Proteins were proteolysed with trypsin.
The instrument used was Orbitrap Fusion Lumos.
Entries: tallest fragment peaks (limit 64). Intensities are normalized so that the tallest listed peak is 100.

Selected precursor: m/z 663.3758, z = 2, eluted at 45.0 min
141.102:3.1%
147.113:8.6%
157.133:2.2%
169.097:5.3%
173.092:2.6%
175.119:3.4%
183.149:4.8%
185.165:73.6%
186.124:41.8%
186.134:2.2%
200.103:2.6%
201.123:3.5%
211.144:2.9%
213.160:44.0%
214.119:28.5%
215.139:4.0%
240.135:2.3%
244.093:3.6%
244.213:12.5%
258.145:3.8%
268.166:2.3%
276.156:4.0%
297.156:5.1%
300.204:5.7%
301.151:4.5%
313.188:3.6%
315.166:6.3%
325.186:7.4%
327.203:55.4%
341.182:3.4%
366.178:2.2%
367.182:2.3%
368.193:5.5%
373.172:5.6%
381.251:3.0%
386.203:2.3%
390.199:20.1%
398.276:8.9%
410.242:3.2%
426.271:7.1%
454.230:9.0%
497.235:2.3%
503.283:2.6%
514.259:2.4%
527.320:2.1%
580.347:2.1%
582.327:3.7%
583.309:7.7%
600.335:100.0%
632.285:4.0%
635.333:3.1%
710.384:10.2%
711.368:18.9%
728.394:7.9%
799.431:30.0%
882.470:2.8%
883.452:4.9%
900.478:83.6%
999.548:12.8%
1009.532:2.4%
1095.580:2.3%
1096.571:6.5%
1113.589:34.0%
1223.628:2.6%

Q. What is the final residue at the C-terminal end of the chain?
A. K, lysine.

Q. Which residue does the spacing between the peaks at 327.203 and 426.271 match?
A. The gap equals 99.068 and corresponds to valine (V), which has a residue mass of 99.068.

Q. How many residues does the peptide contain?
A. It has 12 residues.

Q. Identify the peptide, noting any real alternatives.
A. LVNVTAQPINEK
P(correct): 0.99
Next best: n/a

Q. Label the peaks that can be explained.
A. 600.335 (y5); 900.478 (y8); 185.165 (a2); 327.203 (b3); 213.160 (b2); 186.124 (VN-CO internal); 1113.589 (y10); 799.431 (y7); 214.119 (VN internal); 390.199 (y3); 711.368 (y6-NH3); 999.548 (y9); 710.384 (y6-H2O); 454.230 (PINE internal); 398.276 (a4); 147.113 (y1); 728.394 (y6); 583.309 (y5-NH3); 325.186 (PIN internal); 426.271 (b4); 1096.571 (y10-NH3); 315.166 (NVT internal); 373.172 (y3-NH3); 297.156 (AQP internal); 883.452 (y8-NH3); 183.149 (PI-CO internal); 301.151 (TAQ internal); 276.156 (y2); 258.145 (y2-H2O); 582.327 (y5-H2O); 313.188 (VNV internal); 244.093 (NE internal); 201.123 (VT internal); 410.242 (AQPI internal); 211.144 (PI internal); 882.470 (y8-H2O); 503.283 (y4); 173.092 (TA internal); 200.103 (AQ internal); 386.203 (NVTA internal); 1095.580 (y10-H2O); 527.320 (b5); 580.347 (b6-H2O)